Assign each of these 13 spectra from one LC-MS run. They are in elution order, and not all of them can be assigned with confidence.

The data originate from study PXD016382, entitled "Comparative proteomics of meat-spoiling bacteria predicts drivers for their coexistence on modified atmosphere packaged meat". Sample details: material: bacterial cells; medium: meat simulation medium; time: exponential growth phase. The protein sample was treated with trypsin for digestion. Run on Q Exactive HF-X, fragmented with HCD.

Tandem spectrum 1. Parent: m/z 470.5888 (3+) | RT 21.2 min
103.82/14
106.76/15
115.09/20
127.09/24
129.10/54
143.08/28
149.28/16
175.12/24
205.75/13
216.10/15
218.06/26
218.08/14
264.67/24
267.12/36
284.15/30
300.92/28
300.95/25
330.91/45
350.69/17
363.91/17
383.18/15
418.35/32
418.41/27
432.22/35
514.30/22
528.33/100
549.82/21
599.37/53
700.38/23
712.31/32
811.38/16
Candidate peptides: no peptide assigned

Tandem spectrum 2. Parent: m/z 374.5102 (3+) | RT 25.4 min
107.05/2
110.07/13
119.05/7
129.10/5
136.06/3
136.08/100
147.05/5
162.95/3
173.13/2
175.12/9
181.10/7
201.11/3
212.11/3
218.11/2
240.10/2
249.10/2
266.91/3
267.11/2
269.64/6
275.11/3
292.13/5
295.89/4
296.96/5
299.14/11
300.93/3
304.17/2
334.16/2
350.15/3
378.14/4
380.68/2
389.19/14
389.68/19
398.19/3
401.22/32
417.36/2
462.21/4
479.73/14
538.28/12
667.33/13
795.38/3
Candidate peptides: no confident match

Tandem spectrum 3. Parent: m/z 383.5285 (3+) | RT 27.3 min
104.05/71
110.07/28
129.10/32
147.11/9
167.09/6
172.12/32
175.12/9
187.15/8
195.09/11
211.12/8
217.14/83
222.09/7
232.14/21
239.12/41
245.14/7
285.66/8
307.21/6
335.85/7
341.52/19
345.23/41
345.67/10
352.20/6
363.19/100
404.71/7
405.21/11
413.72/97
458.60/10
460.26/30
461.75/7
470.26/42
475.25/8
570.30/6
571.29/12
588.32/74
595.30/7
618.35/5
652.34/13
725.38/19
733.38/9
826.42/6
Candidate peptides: no reliable match

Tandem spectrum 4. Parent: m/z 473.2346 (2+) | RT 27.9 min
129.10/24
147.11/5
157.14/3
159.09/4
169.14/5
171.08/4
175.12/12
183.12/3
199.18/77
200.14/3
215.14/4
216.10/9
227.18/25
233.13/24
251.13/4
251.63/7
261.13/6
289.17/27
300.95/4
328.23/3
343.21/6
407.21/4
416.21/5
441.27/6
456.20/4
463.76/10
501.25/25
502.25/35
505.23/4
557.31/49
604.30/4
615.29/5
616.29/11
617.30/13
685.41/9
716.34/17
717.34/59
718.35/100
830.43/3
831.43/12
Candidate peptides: not identified

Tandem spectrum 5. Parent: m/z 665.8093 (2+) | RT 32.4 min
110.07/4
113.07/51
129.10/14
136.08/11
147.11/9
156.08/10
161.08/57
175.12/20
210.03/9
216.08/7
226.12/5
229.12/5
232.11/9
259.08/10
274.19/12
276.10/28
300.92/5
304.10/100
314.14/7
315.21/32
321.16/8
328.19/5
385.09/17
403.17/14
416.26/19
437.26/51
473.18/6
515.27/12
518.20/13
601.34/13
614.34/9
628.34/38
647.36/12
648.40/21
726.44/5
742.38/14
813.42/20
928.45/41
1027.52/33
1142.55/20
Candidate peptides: unknown

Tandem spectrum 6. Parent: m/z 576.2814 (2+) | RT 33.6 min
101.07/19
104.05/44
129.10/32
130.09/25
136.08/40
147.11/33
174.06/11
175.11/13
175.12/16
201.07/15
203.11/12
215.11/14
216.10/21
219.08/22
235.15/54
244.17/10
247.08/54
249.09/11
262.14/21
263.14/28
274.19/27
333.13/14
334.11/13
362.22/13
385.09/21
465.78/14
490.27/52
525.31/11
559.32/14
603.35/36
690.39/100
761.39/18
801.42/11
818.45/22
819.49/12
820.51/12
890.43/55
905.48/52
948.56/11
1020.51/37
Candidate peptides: no peptide assigned

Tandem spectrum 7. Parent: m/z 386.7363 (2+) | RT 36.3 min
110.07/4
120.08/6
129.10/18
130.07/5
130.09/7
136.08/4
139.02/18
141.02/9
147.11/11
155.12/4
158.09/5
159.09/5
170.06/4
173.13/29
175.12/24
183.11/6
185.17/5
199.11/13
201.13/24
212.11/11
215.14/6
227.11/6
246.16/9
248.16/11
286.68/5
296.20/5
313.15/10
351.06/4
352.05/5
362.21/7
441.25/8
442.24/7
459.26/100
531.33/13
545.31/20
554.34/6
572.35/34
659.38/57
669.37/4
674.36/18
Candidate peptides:
1. LSLPNTK, probability 0.98
Calculated monoisotopic mass: 771.4491 Da | Share of listed intensity explained: 65%
Peaks accounted for: 129.10 -> y1-H2O, 130.09 -> y1-NH3, 147.11 -> y1, 173.13 -> a2, 183.11 -> b2-H2O, 201.13 -> b2, 212.11 -> int(PN), 248.16 -> y2, 286.68 -> y5^2+, 296.20 -> b3-H2O, 313.15 -> int(PNT), 362.21 -> y3, 441.25 -> y4-H2O, 442.24 -> y4-NH3, 459.26 -> y4, 554.34 -> y5-H2O, 572.35 -> y5, 659.38 -> y6

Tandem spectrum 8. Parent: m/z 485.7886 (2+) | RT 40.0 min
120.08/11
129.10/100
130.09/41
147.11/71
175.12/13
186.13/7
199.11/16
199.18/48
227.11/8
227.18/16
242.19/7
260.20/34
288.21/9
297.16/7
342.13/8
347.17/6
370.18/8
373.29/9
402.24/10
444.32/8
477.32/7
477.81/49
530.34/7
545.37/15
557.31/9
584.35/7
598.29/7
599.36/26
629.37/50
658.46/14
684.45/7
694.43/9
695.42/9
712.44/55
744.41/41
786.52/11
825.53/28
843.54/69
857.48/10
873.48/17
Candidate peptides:
1. ILDPSNAIK, probability 0.90
Calculated monoisotopic mass: 969.5495 Da | Share of listed intensity explained: 44%
Peaks accounted for: 129.10 -> y1-H2O, 130.09 -> y1-NH3, 147.11 -> y1, 199.18 -> a2, 227.18 -> b2, 242.19 -> y2-H2O, 260.20 -> y2, 370.18 -> int(PSNA), 629.37 -> y6, 857.48 -> y8
Further peaks fit a co-eluting peptide: KGQLTALLK (2+), giving 186.13 -> b2, 373.29 -> y3, 444.32 -> y4, 545.37 -> y5, 599.36 -> b6, 658.46 -> y6, 712.44 -> b7, 786.52 -> y7, 825.53 -> b8, 843.54 -> y8

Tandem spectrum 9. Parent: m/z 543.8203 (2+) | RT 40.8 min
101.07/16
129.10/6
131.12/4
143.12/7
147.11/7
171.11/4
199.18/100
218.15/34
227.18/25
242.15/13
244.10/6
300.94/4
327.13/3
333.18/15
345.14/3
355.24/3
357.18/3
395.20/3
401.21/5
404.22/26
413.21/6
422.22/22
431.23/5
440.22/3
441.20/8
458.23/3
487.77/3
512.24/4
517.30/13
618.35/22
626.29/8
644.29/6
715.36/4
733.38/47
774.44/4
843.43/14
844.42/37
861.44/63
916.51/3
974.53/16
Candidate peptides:
1. LADGTALLNAK, probability 0.45
Peaks accounted for: 129.10 -> y1-H2O, 147.11 -> y1, 218.15 -> y2, 357.18 -> b4, 440.22 -> b5-H2O, 458.23 -> b5

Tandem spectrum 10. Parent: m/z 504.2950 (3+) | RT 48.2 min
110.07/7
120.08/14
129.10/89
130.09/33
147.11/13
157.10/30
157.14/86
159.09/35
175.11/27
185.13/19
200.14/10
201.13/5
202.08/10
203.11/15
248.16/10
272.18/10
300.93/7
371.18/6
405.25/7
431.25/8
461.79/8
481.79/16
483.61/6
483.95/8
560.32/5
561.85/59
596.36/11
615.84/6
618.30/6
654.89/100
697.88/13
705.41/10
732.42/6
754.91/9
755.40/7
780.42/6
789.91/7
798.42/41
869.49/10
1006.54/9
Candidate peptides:
1. TTWLSIGRPLPNR, probability 0.95
Calculated monoisotopic mass: 1509.8416 Da | Share of listed intensity explained: 35%
Peaks accounted for: 159.09 -> imm. W, 175.11 -> a2, 203.11 -> b2, 371.18 -> b3-H2O, 405.25 -> y7^2+, 461.79 -> y8^2+, 561.85 -> y10^2+, 596.36 -> y5, 654.89 -> y11^2+, 705.41 -> y12^2+

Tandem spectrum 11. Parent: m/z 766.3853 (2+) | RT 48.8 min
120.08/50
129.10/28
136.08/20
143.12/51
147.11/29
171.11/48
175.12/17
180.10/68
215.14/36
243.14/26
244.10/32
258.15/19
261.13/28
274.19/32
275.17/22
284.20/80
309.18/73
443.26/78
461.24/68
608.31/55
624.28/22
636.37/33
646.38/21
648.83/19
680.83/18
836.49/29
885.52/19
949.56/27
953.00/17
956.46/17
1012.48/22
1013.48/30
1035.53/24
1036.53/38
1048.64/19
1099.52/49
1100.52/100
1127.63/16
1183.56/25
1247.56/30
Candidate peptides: no confident match

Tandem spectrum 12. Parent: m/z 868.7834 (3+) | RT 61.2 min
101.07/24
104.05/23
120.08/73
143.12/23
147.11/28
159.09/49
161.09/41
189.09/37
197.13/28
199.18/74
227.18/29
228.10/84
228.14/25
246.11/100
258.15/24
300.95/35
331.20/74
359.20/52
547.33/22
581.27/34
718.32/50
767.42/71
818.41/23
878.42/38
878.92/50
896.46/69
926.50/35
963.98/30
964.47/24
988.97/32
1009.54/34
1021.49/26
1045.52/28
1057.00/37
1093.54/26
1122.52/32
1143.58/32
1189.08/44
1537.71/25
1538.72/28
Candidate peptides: unidentified

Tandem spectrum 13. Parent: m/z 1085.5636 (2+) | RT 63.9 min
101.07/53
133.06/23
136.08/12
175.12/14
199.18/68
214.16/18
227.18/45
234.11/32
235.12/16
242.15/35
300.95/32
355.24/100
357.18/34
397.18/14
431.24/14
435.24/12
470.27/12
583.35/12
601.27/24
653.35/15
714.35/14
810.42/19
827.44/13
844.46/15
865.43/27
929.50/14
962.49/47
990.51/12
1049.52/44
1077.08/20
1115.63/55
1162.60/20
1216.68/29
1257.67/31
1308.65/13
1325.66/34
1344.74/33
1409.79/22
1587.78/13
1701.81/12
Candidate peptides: unidentified